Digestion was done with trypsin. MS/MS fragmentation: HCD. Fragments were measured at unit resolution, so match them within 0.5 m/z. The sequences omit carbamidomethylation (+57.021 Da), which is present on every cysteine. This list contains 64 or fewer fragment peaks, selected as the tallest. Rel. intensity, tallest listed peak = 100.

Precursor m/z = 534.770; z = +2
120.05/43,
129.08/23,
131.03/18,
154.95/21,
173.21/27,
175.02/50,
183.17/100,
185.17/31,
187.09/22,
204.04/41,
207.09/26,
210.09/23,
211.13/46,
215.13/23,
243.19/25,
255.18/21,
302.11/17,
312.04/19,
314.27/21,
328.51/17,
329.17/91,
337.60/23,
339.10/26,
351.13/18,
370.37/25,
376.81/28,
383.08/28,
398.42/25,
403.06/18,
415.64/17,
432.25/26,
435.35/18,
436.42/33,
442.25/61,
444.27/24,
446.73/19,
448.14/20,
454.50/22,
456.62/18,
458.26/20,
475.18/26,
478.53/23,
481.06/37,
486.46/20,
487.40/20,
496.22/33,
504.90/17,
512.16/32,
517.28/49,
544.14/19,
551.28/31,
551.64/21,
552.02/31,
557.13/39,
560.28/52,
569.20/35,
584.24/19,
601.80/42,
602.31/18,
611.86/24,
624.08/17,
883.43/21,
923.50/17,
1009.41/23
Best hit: (pyro)-QASLEDIPGR (confident)
Molecular formula: C45H73N13O17
Backbone bonds with an ion: 6 of 9
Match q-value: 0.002
Order taken from the database: Q1-A2, S3-L4, P8-G9
Marked peaks: [(154.95, "a2"), (175.02, "y1"), (183.17, "b2"), (329.17, "y3"), (383.08, "b4"), (442.25, "y4"), (512.16, "b5"), (557.13, "y5")]